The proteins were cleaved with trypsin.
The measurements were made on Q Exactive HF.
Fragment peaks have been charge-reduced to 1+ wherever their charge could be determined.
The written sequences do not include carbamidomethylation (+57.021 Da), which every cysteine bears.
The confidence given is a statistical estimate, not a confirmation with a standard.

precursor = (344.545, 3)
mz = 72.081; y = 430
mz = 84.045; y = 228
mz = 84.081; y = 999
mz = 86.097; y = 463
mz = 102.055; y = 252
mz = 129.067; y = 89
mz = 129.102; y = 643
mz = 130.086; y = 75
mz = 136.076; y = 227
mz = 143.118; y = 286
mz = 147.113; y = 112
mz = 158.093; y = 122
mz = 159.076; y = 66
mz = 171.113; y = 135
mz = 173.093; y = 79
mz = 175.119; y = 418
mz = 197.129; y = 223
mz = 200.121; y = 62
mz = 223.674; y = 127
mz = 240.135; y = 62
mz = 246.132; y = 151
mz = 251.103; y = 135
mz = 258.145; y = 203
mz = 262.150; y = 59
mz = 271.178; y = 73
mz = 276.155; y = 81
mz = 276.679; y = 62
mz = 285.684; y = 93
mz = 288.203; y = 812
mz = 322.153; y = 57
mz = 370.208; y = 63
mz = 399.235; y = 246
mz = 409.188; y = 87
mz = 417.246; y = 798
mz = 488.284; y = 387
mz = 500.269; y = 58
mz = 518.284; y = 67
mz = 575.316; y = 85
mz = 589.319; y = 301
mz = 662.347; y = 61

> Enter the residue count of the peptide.
9 residues.

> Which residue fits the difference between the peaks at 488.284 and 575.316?
The gap equals 87.032 and corresponds to serine (S), which has a residue mass of 87.032.

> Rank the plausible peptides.
  KKLSSAELR: 99%

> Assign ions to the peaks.
- 84.045: Imm-E-H2O
- 84.081: Imm-K-NH3
- 86.097: Imm-L/I
- 102.055: Imm-E
- 129.102: b2^2
- 158.093: y1-NH3
- 159.076: SA internal
- 175.119: y1
- 200.121: y3-H2O^2
- 271.178: y2-NH3
- 288.203: y2
- 399.235: y3-H2O
- 417.246: y3
- 488.284: y4
- 575.316: y5
- 662.347: y6

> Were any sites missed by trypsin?
Missed cleavage count: 2; located after K1 and K2.

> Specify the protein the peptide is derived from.
Elongation factor 3A (YEF3, P16521, Saccharomyces cerevisiae), residues 1012 to 1020.

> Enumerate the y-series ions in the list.
y1, y2, y3, y4, y5 and y6.

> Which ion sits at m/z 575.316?
The identity of the m/z 575.316 peak is y5: the last 5 residues (SAELR), charge 1+.